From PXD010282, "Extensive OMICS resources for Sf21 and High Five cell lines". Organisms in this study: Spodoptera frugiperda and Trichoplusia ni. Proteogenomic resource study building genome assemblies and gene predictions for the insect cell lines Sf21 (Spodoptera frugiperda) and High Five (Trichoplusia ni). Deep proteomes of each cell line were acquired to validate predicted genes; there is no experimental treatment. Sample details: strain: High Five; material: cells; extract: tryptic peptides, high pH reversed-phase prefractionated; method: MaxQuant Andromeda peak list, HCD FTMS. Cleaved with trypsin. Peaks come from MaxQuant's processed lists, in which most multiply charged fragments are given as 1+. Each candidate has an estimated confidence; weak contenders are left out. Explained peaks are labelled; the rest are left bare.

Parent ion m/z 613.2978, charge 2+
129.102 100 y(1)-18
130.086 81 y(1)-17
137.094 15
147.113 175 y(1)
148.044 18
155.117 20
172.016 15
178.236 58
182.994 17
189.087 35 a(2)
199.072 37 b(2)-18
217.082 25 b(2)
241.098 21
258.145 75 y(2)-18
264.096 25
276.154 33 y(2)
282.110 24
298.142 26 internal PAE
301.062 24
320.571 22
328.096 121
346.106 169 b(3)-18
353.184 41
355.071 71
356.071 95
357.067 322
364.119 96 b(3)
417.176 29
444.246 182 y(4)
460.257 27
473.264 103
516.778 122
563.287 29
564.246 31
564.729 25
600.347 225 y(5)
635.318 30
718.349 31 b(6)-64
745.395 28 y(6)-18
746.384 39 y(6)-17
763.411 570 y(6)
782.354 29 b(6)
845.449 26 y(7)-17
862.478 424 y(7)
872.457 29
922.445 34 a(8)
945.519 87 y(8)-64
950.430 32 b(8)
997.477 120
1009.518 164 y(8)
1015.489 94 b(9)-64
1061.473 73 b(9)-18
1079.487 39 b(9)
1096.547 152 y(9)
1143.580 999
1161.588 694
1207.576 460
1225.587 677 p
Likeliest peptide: ESM(+15.99)VYRPAEK, probability 99%
Elemental formula: C52H84N14O18S; Calculated monoisotopic mass: 1224.5809 Da; Precursor mass error: +0.1 ppm; Explained intensity: 51%; Cleavages seen: 8 of 9; Taxon: Trichoplusia ni; Observed mass: 1224.581 Da; Order not shown by the fragments: P7-A8